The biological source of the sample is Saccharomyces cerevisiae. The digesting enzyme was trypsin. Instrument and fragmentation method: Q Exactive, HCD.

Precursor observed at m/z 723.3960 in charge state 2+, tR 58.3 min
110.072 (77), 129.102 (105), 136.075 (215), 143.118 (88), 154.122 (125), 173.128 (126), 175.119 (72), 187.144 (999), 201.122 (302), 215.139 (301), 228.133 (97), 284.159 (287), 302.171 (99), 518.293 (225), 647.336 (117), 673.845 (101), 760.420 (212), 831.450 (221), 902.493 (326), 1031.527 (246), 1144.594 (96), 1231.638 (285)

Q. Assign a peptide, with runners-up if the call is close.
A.
1. TLSLEAALESNLGK, confident, 99%

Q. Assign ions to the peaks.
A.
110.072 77 ?
129.102 105 y1-18
136.075 215 ?
143.118 88 ?
154.122 125 ?
173.128 126 LS-28 internal
175.119 72 ?
187.144 999 a2
201.122 302 LS internal
215.139 301 b2
228.133 97 NL internal
284.159 287 b3-18
302.171 99 b3
518.293 225 y5
647.336 117 y6
673.845 101 ?
760.420 212 y7
831.450 221 y8
902.493 326 y9
1031.527 246 y10
1144.594 96 ?
1231.638 285 ?

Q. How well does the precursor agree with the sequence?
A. Theoretical m/z = 723.3959, thus error = +0.1 ppm.

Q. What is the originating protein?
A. Protein EFR3 (EFR3, Q03653), residues 211 to 224.